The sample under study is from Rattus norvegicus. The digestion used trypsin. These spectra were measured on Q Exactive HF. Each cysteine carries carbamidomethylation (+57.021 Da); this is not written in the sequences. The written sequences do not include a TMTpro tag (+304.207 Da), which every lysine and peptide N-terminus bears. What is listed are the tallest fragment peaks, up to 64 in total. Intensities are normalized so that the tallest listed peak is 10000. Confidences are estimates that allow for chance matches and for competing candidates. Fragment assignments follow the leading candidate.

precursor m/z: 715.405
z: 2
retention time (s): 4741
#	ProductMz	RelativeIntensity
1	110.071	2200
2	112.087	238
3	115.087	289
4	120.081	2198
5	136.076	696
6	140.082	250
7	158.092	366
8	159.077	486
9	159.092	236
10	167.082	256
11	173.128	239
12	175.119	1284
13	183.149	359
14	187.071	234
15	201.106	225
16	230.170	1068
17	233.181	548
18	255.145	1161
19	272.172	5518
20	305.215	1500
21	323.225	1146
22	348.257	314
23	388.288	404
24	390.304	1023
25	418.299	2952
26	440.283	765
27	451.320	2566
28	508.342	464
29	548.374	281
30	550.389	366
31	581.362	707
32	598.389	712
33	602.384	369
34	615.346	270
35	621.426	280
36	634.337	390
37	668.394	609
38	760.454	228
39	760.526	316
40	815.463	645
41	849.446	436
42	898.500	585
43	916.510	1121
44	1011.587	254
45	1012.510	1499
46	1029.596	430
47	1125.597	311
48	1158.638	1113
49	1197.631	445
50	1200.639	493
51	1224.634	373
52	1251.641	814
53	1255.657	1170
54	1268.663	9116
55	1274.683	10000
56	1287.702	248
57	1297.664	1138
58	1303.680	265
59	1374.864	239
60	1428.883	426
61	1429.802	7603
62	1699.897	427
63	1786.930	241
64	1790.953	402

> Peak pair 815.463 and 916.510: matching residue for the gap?
The separation is 101.047, consistent with threonine (T) at residue mass 101.048.

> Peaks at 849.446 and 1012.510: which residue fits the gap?
The interval measures 163.064 and matches tyrosine (Y), residue mass 163.063.

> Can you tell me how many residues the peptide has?
It contains 9 residues.

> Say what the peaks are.
ion	m/z
y(1) +R	175.119
y(2) +P	272.172
y(5) +TLE	615.346
y(7) +SF	849.446
y(8) +Y	1012.510
b(1) +I	418.299
b(2) +Y	581.362
b(3) +S	668.394
b(4) +F	815.463
b(5) +T	916.510
b(6) +L	1029.596
b(7) +E	1158.638
y(1)-NH3	158.092
y(2)-NH3	255.145
b(5)-H2O	898.500
b(6)-H2O	1011.587
a(1)	390.304
prec	1429.802
R-NH3 immonium	112.087
F immonium	120.081
Y immonium	136.076
cleaved tag	305.215

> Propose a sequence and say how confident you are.
IYSFTLEPR
ID confidence: firm

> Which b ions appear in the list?
b1, b2, b3, b4, b5, b6 and b7.

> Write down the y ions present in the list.
y1, y2, y5, y7 and y8.